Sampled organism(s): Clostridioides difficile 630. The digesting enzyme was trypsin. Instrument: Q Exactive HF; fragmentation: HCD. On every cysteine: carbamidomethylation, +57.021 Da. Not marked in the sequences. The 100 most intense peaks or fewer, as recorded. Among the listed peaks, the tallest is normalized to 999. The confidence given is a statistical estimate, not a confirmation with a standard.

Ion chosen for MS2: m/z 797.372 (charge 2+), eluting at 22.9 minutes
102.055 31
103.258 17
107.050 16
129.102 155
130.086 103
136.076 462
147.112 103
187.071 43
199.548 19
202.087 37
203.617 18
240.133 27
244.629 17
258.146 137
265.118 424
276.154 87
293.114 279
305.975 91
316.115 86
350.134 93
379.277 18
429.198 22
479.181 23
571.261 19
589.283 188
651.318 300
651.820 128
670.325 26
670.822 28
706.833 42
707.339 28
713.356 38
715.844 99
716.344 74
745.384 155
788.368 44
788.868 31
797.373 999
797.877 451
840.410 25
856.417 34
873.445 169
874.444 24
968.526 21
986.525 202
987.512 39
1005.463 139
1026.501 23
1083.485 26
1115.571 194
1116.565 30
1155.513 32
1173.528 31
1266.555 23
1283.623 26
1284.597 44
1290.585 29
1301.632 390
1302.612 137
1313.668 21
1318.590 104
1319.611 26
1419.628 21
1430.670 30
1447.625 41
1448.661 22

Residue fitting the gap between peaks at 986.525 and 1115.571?
Here the gap is 129.046, a match for glutamate (E) with its residue mass of 129.043.

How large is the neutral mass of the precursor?
First m/z − 1.00728, then × 2: 1592.729 Da.

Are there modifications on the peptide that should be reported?
Modifications to report: none.

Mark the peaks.
y1 (147.112), y2 (276.154), y5 (589.283), y6 (745.384), y7 (873.445), y8 (986.525), y9 (1115.571), y11 (1301.632), y11^2 (651.318), y12 (1430.670), y12^2 (715.844), b2 (293.114), b3 (350.134), b4 (479.181), b8 (1005.463), b11 (1318.590), b12 (1447.625), y1-H2O (129.102), y1-NH3 (130.086), y2-H2O (258.146), y7-NH3 (856.417), y8-H2O (968.526), y11-H2O (1283.623), y11-NH3 (1284.597), y12-H2O^2 (706.833), a2 (265.118), a12 (1419.628), precursor-H2O^2 (788.368), precursor^2 (797.373), int(EG) (187.071), int(EGE) (316.115), int(GEEL) (429.198), immonium E (102.055), immonium Y (136.076), y11^2 M+1 (651.820), y12-H2O^2 M+1 (707.339), y12^2 M+1 (716.344), precursor-H2O^2 M+1 (788.868), precursor^2 M+1 (797.877), y7 M+1 (874.444), y9 M+1 (1116.565)

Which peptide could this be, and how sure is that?
YEGEELQRPSEEK
Confidence: high, 99%

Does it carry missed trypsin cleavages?
No.